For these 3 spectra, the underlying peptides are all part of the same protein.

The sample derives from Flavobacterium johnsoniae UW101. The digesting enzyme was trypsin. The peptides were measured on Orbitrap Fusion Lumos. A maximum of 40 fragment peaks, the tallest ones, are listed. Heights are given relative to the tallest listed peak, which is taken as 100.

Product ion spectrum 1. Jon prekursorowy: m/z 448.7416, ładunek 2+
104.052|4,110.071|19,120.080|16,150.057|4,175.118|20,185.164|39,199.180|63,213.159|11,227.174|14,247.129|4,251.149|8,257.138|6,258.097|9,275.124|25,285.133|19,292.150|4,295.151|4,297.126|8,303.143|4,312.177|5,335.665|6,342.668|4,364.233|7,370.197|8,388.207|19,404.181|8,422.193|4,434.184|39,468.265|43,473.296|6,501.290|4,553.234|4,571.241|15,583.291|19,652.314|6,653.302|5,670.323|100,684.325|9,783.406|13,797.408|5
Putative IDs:
1. VLIHHFM 99%
Identified fragments:
| m/z | ion |
|---|---|
| 150.057 | y1 |
| 297.126 | y2 |
| 434.184 | y3 |
| 571.241 | y4 |
| 684.325 | y5 |
| 342.668 | y5²⁺ |
| 797.408 | y6 |
| 213.159 | b2 |
| 553.234 | y4-H2O |
| 185.164 | a2 |
| 364.233 | internal LIH |
| 388.207 | internal IHH |
| 422.193 | internal HHF |
| 501.290 | internal LIHH |
| 104.052 | imm(M) |
| 110.071 | imm(H) |
| 120.080 | imm(F) |

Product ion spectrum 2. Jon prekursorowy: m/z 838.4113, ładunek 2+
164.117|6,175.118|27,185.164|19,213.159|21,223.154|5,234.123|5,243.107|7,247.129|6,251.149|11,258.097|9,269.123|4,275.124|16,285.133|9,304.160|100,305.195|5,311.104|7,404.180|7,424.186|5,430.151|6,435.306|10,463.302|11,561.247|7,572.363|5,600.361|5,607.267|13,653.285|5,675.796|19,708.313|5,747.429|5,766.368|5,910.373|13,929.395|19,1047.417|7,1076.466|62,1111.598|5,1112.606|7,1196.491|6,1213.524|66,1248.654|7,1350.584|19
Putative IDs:
1. VLIHHFM(diox)LFSDER 90%
Identified fragments:
| m/z | ion |
|---|---|
| 175.118 | y1 |
| 304.160 | y2 |
| 653.285 | y5 |
| 766.368 | y6 |
| 929.395 | y7 |
| 1076.466 | y8 |
| 1213.524 | y9 |
| 607.267 | y9²⁺ |
| 1350.584 | y10 |
| 675.796 | y10²⁺ |
| 213.159 | b2 |
| 463.302 | b4 |
| 600.361 | b5 |
| 747.429 | b6 |
| 1196.491 | y9-NH3 |
| 185.164 | a2 |
| 435.306 | a4 |
| 572.363 | a5 |
| 223.154 | internal IH-CO |
| 247.129 | internal HH-CO |
| 251.149 | internal IH |
| 275.124 | internal HH |
| 285.133 | internal HF |
| 311.104 | internal FM(diox) |
| 424.186 | internal FM(diox)L |
| 561.247 | internal HFM(diox)L |

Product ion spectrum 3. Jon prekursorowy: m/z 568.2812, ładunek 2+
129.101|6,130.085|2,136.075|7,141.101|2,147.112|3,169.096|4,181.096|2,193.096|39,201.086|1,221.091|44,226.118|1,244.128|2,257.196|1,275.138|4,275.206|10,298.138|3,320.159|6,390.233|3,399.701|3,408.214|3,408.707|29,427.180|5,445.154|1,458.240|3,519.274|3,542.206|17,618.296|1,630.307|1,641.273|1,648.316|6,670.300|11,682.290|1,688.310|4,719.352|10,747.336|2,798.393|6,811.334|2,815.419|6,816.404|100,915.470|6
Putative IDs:
1. GYVPAEEN(deam)KK 99%
Identified fragments:
| m/z | ion |
|---|---|
| 147.112 | y1 |
| 275.206 | y2 |
| 390.233 | y3 |
| 519.274 | y4 |
| 648.316 | y5 |
| 719.352 | y6 |
| 816.404 | y7 |
| 408.707 | y7²⁺ |
| 915.470 | y8 |
| 458.240 | y8²⁺ |
| 221.091 | b2 |
| 320.159 | b3 |
| 129.101 | y1-H2O |
| 130.085 | y1-NH3 |
| 257.196 | y2-H2O |
| 630.307 | y5-H2O |
| 798.393 | y7-H2O |
| 399.701 | y7-H2O²⁺ |
| 193.096 | a2 |
| 141.101 | internal PA-CO |
| 169.096 | internal PA |
| 201.086 | internal AE |
| 244.128 | internal N(deam)K |
| 298.138 | internal PAE |
| 427.180 | internal PAEE |
| 445.154 | internal AEEN(deam) |
| 542.206 | internal PAEEN(deam) |
| 670.300 | internal PAEEN(deam)K |
| 136.075 | imm(Y) |

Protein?
DNA-directed RNA polymerase subunit alpha (rpoA, A5FN15).

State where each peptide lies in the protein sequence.
GYVPAEENKK (151-160), VLIHHFM (220-226), VLIHHFMLFSDER (220-232).

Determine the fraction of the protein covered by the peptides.
Residue count: 23 covered of 330 total (7%).